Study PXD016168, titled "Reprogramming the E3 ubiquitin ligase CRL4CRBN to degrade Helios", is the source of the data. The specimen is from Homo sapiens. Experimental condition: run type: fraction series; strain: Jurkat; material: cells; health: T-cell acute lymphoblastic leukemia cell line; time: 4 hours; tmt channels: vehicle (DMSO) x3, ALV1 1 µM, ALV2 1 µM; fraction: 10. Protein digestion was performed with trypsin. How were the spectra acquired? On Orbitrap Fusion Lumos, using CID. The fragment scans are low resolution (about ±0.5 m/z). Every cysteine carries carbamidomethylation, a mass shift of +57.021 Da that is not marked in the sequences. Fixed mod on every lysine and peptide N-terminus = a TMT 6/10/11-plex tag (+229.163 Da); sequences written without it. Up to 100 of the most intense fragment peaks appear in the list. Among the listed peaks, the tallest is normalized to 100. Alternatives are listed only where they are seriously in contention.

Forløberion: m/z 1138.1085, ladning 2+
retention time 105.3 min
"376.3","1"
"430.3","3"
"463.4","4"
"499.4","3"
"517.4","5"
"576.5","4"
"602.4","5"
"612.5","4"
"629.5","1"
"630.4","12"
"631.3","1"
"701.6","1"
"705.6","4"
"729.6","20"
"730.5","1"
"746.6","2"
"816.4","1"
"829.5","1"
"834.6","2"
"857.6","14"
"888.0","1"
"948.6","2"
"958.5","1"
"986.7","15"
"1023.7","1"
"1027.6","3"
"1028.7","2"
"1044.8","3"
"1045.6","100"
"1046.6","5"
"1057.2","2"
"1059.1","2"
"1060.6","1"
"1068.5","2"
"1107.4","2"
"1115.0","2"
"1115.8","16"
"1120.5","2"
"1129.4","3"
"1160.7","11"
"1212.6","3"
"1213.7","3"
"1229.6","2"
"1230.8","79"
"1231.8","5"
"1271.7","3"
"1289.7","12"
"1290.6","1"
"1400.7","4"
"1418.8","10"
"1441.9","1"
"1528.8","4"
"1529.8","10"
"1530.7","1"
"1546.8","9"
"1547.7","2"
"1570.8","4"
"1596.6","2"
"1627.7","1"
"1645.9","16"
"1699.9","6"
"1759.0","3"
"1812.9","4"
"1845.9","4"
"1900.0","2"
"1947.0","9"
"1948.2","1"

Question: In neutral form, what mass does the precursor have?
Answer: Subtract 1.00728 from the m/z and multiply the result by 2: 2274.202 Da.

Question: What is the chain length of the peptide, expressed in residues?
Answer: The peptide has 16 residues.

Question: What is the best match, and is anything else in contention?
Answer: VTSIVQEEDPNEELSK, probability 0.99

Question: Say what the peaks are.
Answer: {"y2": 463.4, "y3": 576.5, "y4": 705.6, "y5": 834.6, "y6": 948.6, "y7": 1045.6, "y8": 1160.7, "y9": 1289.7, "y10": 1418.8, "y11": 1546.8, "y12": 1645.9, "y13": 1759.0, "y14": 1845.9, "y15": 1947.0, "b2": 430.3, "b3": 517.4, "b4": 630.4, "b5": 729.6, "b6": 857.6, "b7": 986.7, "b8": 1115.8, "b9": 1230.8, "b12": 1570.8, "b13": 1699.9, "b14": 1812.9, "y7-H2O": 1027.6, "y9-H2O": 1271.7, "y10-H2O": 1400.7, "y11-H2O": 1528.8, "y11-NH3": 1529.8, "b3-H2O": 499.4, "b4-H2O": 612.5, "b9-H2O": 1212.6, "b9-NH3": 1213.7, "a4": 602.4, "b4 13C": 631.3, "b5 13C": 730.5, "y7 13C": 1046.6, "b9 13C": 1231.8, "y9 13C": 1290.6, "y11-NH3 13C": 1530.7, "y11 13C": 1547.7, "y15 13C": 1948.2}

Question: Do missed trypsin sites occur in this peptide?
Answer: There are none.

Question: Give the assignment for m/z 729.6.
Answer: The m/z 729.6 peak is b5, meaning the first 5 residues (VTSIV), charge 1+.

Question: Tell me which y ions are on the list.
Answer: y2, y3, y4, y5, y6, y7, y8, y9, y10, y11, y12, y13, y14 and y15.